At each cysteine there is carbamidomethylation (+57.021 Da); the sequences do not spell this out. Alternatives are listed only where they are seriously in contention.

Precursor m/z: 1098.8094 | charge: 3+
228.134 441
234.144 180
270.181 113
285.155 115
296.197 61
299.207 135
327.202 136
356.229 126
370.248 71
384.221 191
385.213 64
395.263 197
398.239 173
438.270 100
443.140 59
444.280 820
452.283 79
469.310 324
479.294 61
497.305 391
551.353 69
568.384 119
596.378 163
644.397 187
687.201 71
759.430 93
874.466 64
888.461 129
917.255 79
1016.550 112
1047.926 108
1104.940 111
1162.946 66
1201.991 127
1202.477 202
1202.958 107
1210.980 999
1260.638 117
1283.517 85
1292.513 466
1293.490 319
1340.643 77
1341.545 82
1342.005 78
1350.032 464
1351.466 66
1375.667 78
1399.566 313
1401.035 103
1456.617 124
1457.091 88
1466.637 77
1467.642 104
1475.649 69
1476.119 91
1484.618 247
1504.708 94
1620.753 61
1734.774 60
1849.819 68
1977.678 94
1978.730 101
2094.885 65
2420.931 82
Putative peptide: GGLVGLVDYPDDDEDDDEDEDKEDSLPLSK, probability 99%
Modified residues: none
Formula: C137H208N32O62
Calculated monoisotopic mass: 3293.4107 Da
Share of listed intensity explained: 72%
Backbone bonds with an ion: 18 of 29
Precursor neutral mass: 3293.406 Da
Order not shown by the fragments: G1-L3, P10-D11, D12-D15, E20-D21, S25-L26, P27-L28, S29-K30
Fragment ions: {"b3": 228.134, "y2": 234.144, "y5-18^2": 270.181, "a4": 299.207, "b4": 327.202, "a5": 356.229, "b5": 384.221, "internal-PDDD": 443.140, "y4": 444.280, "a6": 469.310, "b6-18": 479.294, "b6": 497.305, "a7": 568.384, "b7": 596.378, "y6": 644.397, "y7": 759.430, "b9": 874.466, "y8": 888.461, "y9": 1016.550, "y19^2": 1104.940, "y21-18^2": 1201.991, "y21-17^2": 1202.477, "y21^2": 1210.980, "y11": 1260.638, "y22-18^2": 1283.517, "y22^2": 1292.513, "y23^2": 1350.032, "y12": 1375.667, "y24^2": 1399.566, "y26-17^2": 1476.119, "y26^2": 1484.618, "y13": 1504.708, "y15": 1734.774, "y21": 2420.931}

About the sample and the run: The sample was sourced from Cricetulus griseus. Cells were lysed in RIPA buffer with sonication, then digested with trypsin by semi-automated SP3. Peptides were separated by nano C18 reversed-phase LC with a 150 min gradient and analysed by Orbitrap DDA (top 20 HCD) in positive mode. Recorded for this sample: strain: CHO-K1 (monoclonal antibody producing); material: cells; medium: SFM-II; treatment: temperature shift to 31 °C. Digestion enzyme: trypsin. Data were collected with HCD fragmentation on Orbitrap Eclipse.